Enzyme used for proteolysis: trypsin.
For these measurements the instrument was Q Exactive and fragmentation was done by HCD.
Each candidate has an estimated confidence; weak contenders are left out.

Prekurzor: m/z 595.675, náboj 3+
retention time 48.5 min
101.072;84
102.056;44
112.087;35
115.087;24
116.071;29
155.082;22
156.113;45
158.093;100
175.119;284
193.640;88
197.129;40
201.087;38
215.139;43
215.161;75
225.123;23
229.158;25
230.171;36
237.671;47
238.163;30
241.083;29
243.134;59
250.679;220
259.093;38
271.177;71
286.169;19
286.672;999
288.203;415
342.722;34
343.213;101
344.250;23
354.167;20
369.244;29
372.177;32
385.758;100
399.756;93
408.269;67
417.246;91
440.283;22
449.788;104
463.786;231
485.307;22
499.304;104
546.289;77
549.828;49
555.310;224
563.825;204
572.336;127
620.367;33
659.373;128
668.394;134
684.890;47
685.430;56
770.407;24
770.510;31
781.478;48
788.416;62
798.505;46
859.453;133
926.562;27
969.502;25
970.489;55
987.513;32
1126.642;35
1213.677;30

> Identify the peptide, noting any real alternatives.
[TMT6plex]-RAN[Deamidated]LLQAEIEELR 99%

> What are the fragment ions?
  286.672 b3²⁺
  288.203 y2
  175.119 y1
  463.786 b6²⁺
  555.310 b3-NH3
  563.825 b8²⁺
  668.394 b4-NH3
  859.453 y7
  659.373 y5
  572.336 b3
  499.304 b7²⁺
  343.213 b4²⁺
  158.093 y1-NH3
  399.756 b5²⁺
  417.246 y3
  193.640 b1²⁺
  101.072 imm. Q
  546.289 y4
  271.177 y2-NH3
  788.416 y6
  243.134 internal EI
  970.489 y8-NH3
  781.478 b5-NH3
  684.890 b10²⁺
  798.505 b5
  102.056 imm. E
  215.139 internal EI-CO
  259.093 internal EE
  201.087 internal AE
  230.171 cleaved tag
  1126.642 b8
  112.087 imm. R-NH3
  620.367 b9²⁺
  372.177 internal EIE
  987.513 y8
  770.510 a5
  1213.677 y10
  241.083 internal EE-H2O
  926.562 b6
  229.158 b2²⁺
  969.502 y8-H2O
  770.407 y6-H2O
  225.123 internal EI-H2O
  440.283 b2-NH3
  354.167 internal EIE-H2O

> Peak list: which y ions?
y1, y2, y3, y4, y5, y6, y7, y8 and y10.

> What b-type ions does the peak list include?
b1, b2, b3, b4, b5, b6, b7, b8, b9 and b10.